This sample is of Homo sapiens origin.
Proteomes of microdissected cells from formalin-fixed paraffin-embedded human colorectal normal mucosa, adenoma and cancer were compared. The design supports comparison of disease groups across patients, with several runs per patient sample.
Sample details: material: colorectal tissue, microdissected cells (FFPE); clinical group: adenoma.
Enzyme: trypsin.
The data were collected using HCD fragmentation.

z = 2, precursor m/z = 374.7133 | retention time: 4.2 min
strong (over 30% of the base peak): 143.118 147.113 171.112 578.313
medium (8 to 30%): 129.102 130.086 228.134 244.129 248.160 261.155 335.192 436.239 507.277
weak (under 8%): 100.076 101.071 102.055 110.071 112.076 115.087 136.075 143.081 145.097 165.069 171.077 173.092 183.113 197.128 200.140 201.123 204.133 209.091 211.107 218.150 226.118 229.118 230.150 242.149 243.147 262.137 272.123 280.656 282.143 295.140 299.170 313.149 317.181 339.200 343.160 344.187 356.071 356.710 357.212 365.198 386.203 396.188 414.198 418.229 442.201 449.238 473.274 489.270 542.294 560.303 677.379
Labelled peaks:
mz,ion
147.113,y1
248.160,y2
335.192,y3
436.239,y4
507.277,y5
578.313,y6
677.379,y7
171.112,b2
242.149,b3
129.102,y1-H2O
130.086,y1-NH3
230.150,y2-H2O
317.181,y3-H2O
418.229,y4-H2O
489.270,y5-H2O
560.303,y6-H2O
280.656,y6-H2O++
143.118,a2
115.087,internal AA-CO
143.081,internal AA
145.097,internal AT-CO
173.092,internal AT
226.118,internal AAT-H2O
244.129,internal AAT
Peptide call: AVAATSTK
Confidence: very high
Modifications: none
Molecular formula: C31H57N9O12
Calculated monoisotopic mass: 747.4127 Da
Precursor error: -0.8 ppm
Explained intensity: 78%
Backbone bonds with an ion: 7 of 7
From protein: SEC23-interacting protein (SEC23IP, Q9Y6Y8)
Organism: Homo sapiens
Measured neutral mass: 747.412 Da